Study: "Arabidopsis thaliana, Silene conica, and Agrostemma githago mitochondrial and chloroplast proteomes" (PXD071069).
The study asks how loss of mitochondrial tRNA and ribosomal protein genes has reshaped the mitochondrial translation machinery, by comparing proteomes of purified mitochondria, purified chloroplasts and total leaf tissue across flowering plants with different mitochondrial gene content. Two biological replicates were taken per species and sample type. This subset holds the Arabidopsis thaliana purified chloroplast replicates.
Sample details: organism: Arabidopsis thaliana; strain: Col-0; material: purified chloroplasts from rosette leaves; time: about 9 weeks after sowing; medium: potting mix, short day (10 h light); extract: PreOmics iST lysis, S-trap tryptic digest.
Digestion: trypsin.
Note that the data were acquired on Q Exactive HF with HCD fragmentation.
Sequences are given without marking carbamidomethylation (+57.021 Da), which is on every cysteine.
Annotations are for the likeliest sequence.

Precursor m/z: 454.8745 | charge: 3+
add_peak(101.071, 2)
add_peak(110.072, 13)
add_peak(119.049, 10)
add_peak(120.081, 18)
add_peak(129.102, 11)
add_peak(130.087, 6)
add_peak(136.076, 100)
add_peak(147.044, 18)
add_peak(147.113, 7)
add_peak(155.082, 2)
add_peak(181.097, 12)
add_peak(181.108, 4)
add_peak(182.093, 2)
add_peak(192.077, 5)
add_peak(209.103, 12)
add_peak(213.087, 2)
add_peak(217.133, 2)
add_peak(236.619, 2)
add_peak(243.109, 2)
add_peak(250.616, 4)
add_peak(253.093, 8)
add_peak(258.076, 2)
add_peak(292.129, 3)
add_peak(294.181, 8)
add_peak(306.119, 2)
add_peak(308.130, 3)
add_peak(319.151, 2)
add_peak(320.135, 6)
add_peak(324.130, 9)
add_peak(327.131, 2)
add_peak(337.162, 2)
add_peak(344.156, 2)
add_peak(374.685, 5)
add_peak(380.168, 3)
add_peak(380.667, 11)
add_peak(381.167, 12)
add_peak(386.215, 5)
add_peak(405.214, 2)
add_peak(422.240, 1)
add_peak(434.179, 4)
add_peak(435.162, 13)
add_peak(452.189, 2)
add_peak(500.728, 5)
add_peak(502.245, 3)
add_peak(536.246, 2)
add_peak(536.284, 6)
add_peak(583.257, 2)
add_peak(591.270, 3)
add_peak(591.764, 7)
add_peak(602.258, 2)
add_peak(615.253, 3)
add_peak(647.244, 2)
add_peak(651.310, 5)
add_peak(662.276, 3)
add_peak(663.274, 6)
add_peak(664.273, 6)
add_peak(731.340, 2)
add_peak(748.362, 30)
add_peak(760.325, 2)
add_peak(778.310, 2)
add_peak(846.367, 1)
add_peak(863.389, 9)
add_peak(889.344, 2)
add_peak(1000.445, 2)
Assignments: y1 +K = 147.113; y2 +F = 294.181; y3 +Q = 422.240; y4 +N = 536.284; y5 +D = 651.310; y6 +P = 748.362; y6²⁺ = 374.685; y7 +D = 863.389; y8 +H = 1000.445; y8²⁺ = 500.728; y9²⁺ +A = 536.246; b2 +YQ = 292.129; b4²⁺ +AH = 250.616; b5 +D = 615.253; b5²⁺ = 308.130; y1-H2O = 129.102; y1-NH3 = 130.087; y3-NH3 = 405.214; y6-NH3 = 731.340; y7-NH3 = 846.367; y10-H2O²⁺ = 591.270; y10-NH3²⁺ = 591.764; int. AH-CO = 181.108; int. AH = 209.103; int. DP = 213.087; int. NQ = 243.109; int. HD = 253.093; int. AHD = 324.130; int. PDN = 327.131; int. QAH = 337.162; int. QAHD = 452.189; int. PDNQF = 602.258; imm Q = 101.071; imm H = 110.072; imm F = 120.081; imm Y = 136.076
Top hit: YQAHDPDNQFK, almost certain, 99%
Elemental formula: C60H83N17O20
Calculated mass: 1361.6000 Da
Precursor error: +1.2 ppm
Share of listed intensity explained: 68%
Cleavages seen: 9 of 10
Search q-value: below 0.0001
Precursor neutral mass: 1361.602 Da